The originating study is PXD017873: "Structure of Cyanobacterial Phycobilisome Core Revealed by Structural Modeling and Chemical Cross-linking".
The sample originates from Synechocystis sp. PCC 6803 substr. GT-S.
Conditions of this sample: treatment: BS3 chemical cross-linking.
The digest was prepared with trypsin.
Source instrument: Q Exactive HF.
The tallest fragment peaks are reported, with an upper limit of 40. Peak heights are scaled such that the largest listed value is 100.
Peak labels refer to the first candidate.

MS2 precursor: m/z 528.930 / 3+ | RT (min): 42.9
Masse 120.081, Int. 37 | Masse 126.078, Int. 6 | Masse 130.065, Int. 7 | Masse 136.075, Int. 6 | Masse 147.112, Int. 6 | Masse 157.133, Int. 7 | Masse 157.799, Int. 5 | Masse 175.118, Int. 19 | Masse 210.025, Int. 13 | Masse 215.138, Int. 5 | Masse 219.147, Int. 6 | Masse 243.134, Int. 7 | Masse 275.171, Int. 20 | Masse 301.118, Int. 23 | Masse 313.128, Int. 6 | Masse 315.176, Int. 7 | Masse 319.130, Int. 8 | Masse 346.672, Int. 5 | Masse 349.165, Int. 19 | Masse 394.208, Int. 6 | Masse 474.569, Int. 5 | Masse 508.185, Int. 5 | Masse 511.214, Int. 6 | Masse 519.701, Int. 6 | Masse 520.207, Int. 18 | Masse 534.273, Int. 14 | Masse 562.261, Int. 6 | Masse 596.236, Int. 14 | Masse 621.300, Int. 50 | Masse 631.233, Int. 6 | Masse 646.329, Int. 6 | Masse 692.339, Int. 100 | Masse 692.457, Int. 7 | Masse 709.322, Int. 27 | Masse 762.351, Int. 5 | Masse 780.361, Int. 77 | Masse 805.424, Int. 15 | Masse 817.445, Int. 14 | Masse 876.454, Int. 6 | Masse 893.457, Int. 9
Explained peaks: 692.34 is y7 | 780.36 is b8 | 621.30 is y6 | 709.32 is b7 | 301.12 is b3 | 275.17 is y3 | 805.42 is y8 | 534.27 is y5 | 596.24 is b6 | 893.46 is b9 | 394.21 is y8-H2O²⁺ | 876.45 is y9 | 147.11 is y1 | 346.67 is y7²⁺ | 762.35 is b8-H2O | 508.19 is b5-NH3
Best match: NDAHSALAIASC[+57.0215]VGAK [secure, 99%]
Molecular formula: C65H109N21O23S
Intensity explained: 62%
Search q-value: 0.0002
Stretches of unproven order: N1-A3, H4-A6, C12-V13, G14-A15